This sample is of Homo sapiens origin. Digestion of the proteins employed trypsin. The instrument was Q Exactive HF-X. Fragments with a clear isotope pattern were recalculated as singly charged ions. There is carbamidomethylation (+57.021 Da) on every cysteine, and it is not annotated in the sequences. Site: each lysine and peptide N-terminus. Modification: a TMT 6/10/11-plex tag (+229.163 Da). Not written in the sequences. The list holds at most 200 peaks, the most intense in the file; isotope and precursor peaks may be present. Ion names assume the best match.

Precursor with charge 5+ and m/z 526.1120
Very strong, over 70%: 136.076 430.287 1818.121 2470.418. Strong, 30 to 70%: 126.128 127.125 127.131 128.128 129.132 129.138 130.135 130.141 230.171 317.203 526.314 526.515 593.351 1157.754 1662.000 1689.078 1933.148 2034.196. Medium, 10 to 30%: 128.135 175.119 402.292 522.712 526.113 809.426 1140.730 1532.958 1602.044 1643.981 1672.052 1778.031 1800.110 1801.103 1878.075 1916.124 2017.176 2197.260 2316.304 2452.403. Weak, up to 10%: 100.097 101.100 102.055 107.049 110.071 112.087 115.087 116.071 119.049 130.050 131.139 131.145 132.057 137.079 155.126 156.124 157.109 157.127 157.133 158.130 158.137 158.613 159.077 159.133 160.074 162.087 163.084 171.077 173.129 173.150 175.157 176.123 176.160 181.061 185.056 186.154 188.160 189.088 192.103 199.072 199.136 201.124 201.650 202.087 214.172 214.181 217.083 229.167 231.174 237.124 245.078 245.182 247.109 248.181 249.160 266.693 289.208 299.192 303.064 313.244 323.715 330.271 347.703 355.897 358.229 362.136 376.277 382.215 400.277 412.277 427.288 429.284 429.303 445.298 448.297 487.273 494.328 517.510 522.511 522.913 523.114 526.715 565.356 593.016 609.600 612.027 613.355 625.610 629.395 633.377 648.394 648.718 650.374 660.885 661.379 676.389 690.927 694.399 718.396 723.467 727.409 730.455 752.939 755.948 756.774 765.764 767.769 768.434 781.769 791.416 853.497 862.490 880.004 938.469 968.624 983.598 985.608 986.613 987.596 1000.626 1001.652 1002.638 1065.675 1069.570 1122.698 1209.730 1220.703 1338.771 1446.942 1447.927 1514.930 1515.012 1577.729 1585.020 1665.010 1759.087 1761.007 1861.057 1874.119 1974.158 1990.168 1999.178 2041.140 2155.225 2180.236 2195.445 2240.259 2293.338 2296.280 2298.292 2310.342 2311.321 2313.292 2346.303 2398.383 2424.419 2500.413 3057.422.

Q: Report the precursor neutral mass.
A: First m/z − 1.00728, then × 5: 2625.524 Da.

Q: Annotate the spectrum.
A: 175.119 y1, 266.693 y2++, 323.715 y3++, 1157.754 y6, 1515.012 y7, 1602.044 y8, 1689.078 y9, 1818.121 y10, 1933.148 y11, 2034.196 y12, 2197.260 y13, 2310.342 y14, 317.203 b1, 430.287 b2, 593.351 b3, 694.399 b4, 809.426 b5, 938.469 b6, 157.109 y1-H2O, 629.395 y3-NH3, 1140.730 y6-NH3, 1585.020 y8-NH3, 1672.052 y9-NH3, 1800.110 y10-H2O, 1801.103 y10-NH3, 1916.124 y11-NH3, 2017.176 y12-NH3, 2180.236 y13-NH3, 412.277 b2-H2O, 676.389 b4-H2O, 791.416 b5-H2O, 289.208 a1, 402.292 a2, 565.356 a3, 522.511 precursor-H2O^5, 522.712 precursor-NH3^5, 526.113 precursor^5, 189.088 internal-TD-CO, 199.072 internal-TD-H2O, 217.083 internal-TD, 245.078 internal-DE, 427.288 internal-SK-H2O, 445.298 internal-SK, 102.055 imm. E, 112.087 imm. R-NH3, 136.076 imm. Y, 230.171 intact tag, 126.128 tag reporter, 127.125 tag reporter, 127.131 tag reporter, 128.128 tag reporter, 128.135 tag reporter, 129.132 tag reporter, 129.138 tag reporter, 130.135 tag reporter, 130.141 tag reporter, 131.139 tag reporter, 131.145 tag reporter, 137.079 imm. Y isotope, 176.123 y1 isotope, 231.174 intact tag isotope, 522.913 precursor-NH3^5 isotope, 523.114 precursor-NH3^5 2nd isotope

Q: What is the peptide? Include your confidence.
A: SLYTDESSKPGKNKR [0.99]

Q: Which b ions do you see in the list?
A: b1, b2, b3, b4, b5 and b6.

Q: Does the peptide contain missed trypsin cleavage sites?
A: 2 altogether: after K12 and K14.

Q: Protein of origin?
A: Nucleolar and spindle-associated protein 1 (NUSAP1, Q9BXS6), residues 163 to 177.

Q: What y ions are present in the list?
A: y1, y2, y3, y6, y7, y8, y9, y10, y11, y12, y13 and y14.